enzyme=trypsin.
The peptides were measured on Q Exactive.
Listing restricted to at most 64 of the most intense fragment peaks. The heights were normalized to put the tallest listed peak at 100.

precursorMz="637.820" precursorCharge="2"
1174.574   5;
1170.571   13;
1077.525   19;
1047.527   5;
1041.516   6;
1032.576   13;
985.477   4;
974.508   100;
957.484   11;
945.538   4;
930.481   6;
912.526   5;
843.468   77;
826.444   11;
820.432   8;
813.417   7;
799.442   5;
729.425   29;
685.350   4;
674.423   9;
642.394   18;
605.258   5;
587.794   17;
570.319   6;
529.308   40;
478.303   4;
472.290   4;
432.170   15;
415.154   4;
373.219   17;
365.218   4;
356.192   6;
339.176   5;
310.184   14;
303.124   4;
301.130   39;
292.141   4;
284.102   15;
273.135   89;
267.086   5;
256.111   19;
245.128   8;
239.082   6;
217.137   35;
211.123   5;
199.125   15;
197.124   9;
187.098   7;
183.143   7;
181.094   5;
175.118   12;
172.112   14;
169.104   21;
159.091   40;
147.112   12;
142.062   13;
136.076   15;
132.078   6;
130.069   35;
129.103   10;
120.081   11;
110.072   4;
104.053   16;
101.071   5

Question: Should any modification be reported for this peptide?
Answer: None to report.

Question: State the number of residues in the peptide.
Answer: 11 residues long.

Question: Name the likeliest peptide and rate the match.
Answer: NWMNSLGVTPR
Reliability: very high, 99%

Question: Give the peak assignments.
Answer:
| m/z | ion |
|---|---|
| 104.053 | imm(M) |
| 159.091 | imm(W) |
| 175.118 | y1 |
| 273.135 | a2 |
| 284.102 | b2-NH3 |
| 301.130 | b2 |
| 356.192 | y3-NH3 |
| 365.218 | y7 2+ |
| 373.219 | y3 |
| 432.170 | b3 |
| 472.290 | y4 |
| 529.308 | y5 |
| 642.394 | y6 |
| 729.425 | y7 |
| 826.444 | y8-NH3 |
| 843.468 | y8 |
| 957.484 | y9-NH3 |
| 974.508 | y9 |

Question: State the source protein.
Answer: Lymphocyte cytosolic protein 1 (LCP1, A0A8V0XLM7), residues 438 to 448.